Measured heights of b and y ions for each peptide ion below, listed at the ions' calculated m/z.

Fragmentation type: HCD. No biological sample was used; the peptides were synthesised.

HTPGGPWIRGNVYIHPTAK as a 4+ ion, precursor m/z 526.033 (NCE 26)
<peaks>
147.1128 2 y1
208.6288 1 y4++
218.1499 1 y2
239.1139 30 b2
277.1571 4 y7+++
277.1583 4 y5++
319.1976 1 y3
333.7003 1 y6++
416.2504 15 y4
450.2096 1 b5
521.7877 100 y9++
551.3071 2 y14+++
553.3093 8 y5
562.6268 3 b15+++
570.3143 2 y15+++
587.2993 3 b11++
589.3214 2 y16+++
621.6723 66 y17+++
628.6603 1 b17+++
636.8334 11 b12++
652.3394 5 b18+++
655.3549 7 y18+++
666.3933 5 y6
684.8909 1 y12++
718.3651 8 b13++
774.9072 6 b14++
777.9306 1 y13++
826.4570 3 y14++
829.4567 2 y7
854.9677 2 y15++
883.4785 9 y16++
</peaks>

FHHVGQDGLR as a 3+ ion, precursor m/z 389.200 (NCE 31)
<peaks>
175.1190 39 y1
285.1346 31 b2
345.2245 100 y3
422.1935 96 b3
441.2330 34 y8++
460.2514 70 y4
509.7625 33 y9++
578.2834 12 b5
645.3315 51 y6
744.3999 29 y7
</peaks>

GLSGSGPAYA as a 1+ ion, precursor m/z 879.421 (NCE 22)
<peaks>
253.1183 2 y2
324.1554 1 y3
402.1983 2 b5
421.2082 52 y4
459.2198 4 b6
478.2296 32 y5
556.2725 2 b7
565.2617 12 y6
622.2831 21 y7
627.3097 37 b8
709.3151 32 y8
790.3730 100 b9
822.3992 1 y9
</peaks>

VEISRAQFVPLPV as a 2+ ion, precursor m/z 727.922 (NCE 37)
<peaks>
118.0863 1 y1
215.1390 100 y2
229.1183 3 b2
328.2231 1 y3
328.6899 1 b6++
342.2024 1 b3
392.7192 1 b7++
425.2758 2 y4
429.2344 1 b4
466.2534 2 b8++
515.7877 1 b9++
524.3442 1 y5
557.3244 1 y10++
564.3140 1 b10++
585.3355 2 b5
656.3726 1 b6
784.4312 4 b7
931.4996 10 b8
1030.5680 12 b9
1113.6415 1 y10
1127.6207 1 b10
1226.7256 1 y11
1240.7048 9 b11
</peaks>

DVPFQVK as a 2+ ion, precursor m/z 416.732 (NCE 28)
<peaks>
147.1128 2 y1
215.1026 12 b2
246.1812 2 y2
309.6841 100 y5++
374.2398 5 y3
521.3082 16 y4
618.3610 73 y5
</peaks>

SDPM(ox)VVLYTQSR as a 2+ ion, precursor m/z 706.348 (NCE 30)
<peaks>
175.1190 3 y1
203.0663 1 b2
262.1510 3 y2
300.1190 3 b3
390.2096 4 y3
447.1544 12 b4
491.2572 14 y4
546.2228 13 b5
556.7921 2 y9++
605.3184 100 y10++
645.2913 7 b6
654.3206 37 y5
758.3753 2 b7
767.4046 59 y6
866.4730 62 y7
965.5414 44 y8
1112.5769 7 y9
1209.6296 1 y10
</peaks>